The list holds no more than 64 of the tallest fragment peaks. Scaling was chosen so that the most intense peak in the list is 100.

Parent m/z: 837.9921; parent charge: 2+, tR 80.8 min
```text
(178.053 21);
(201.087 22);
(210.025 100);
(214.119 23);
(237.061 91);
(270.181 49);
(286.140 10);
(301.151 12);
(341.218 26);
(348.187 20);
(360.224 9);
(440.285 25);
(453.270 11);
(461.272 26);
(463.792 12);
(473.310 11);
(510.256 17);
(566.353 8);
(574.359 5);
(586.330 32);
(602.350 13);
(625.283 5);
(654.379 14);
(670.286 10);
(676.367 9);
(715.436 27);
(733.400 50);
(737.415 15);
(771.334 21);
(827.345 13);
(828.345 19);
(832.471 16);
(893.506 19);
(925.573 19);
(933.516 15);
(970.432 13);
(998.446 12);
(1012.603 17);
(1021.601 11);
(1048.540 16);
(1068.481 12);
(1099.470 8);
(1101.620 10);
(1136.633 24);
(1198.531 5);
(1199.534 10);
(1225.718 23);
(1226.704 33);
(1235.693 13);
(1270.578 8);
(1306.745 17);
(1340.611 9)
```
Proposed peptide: VGLVAVDKGVYILNSK [high]
Molecular formula: C77H131N19O22; Monoisotopic mass: 1673.9716 Da; Bond coverage: 10 of 15; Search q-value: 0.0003; Neutral mass: 1673.970 Da
Fragment assignments: 270.181: b_3; 461.272: y_4; 341.218: internal-ILN; 440.285: b_5; 1136.633: y_10; 348.187: y_3; 893.506: y_8; 1306.745: y_12; 737.415: y_6; 654.379: b_7; 1235.693: y_11; 301.151: internal-DKG; 1021.601: y_9; 286.140: internal-AVD; 1101.620: b_11; 574.359: y_5

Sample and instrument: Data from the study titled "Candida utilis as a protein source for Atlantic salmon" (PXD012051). organism=Salmo salar. Sample conditions: material: blood plasma. Enzyme used for proteolysis: trypsin. Instrument used: Q Exactive.